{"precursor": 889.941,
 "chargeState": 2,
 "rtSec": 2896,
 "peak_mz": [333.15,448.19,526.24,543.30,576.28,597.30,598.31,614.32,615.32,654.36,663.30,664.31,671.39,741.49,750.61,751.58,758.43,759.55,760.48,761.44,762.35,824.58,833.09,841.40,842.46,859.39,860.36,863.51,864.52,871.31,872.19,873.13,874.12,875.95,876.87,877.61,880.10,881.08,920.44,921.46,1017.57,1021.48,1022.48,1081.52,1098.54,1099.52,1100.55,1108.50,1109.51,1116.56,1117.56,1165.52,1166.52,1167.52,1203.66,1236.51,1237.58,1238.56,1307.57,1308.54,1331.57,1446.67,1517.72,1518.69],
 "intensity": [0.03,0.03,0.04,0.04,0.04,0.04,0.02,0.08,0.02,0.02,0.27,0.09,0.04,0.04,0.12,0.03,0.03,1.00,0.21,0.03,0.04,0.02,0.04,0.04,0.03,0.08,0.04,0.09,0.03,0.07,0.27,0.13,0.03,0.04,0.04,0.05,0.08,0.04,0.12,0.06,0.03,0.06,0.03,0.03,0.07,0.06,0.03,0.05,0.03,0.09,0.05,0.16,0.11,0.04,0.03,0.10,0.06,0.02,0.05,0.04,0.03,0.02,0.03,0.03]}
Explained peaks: y3 at 333.15, y4 at 448.19, y5 at 576.28, y6 at 663.30, y7 at 762.35, y8 at 863.51, y9 at 920.44, y10 at 1021.48, y11 at 1108.50, y12 at 1165.52, y13 at 1236.51, y14 at 1307.57, y16 at 1517.72, y16++ at 759.55, y17++ at 833.09, b5 at 543.30, b6 at 614.32, b7 at 671.39, b8 at 758.43, b9 at 859.39, b11 at 1017.57, b12 at 1116.56, b13 at 1203.66, b14 at 1331.57, b15 at 1446.67, y16-H2O++ at 750.61, b5-NH3 at 526.24, b6-NH3 at 597.30, b7-NH3 at 654.36, b8-NH3 at 741.49, b9-H2O at 841.40, b12-H2O at 1098.54, b6 isotope at 615.32, y6 isotope at 664.31, b9 isotope at 860.36, y8 isotope at 864.52, y9 isotope at 921.46, y10 isotope at 1022.48, y11 isotope at 1109.51, b12 isotope at 1117.56, y12 isotope at 1166.52, y13 isotope at 1237.58, y14 isotope at 1308.54, y16 isotope at 1518.69
Call: NFPLAAGSTGTVSQDGTR, 0.99
Elemental formula: C74H119N23O28
Calculated mass: 1777.8595 Da
Cleavages seen: 14 of 17
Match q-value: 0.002
Peptide ends: one end was not made by the enzyme
Order not shown by the fragments: P3-L4, G16-R18

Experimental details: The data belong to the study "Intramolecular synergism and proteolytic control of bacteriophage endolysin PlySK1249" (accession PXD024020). Species in the dataset: Streptococcus agalactiae FSL S3-026 and Streptococcus dysgalactiae subsp. equisimilis SK1249. The study examines how the multidomain architecture of the Streptococcus dysgalactiae phage endolysin PlySK1249 (amidase, LysM binding and CHAP endopeptidase domains) contributes to lysis and how host cell wall proteases cleave it. LC-MS/MS was used for three purposes: peptidoglycan digests from the full enzyme and truncated constructs, gel bands of proteolysed endolysin, and size-exclusion fractions of a cell wall protein extract, to identify the proteases. Peptidoglycan digests were filtered (5 kDa) and C18-desalted; gel bands and FASP-digested fractions were trypsin-digested. Nano-LC C18 reversed phase, data-dependent HCD on Q Exactive Plus or Orbitrap Fusion. For digestion, trypsin was used. Fragment tolerance: 0.5 m/z.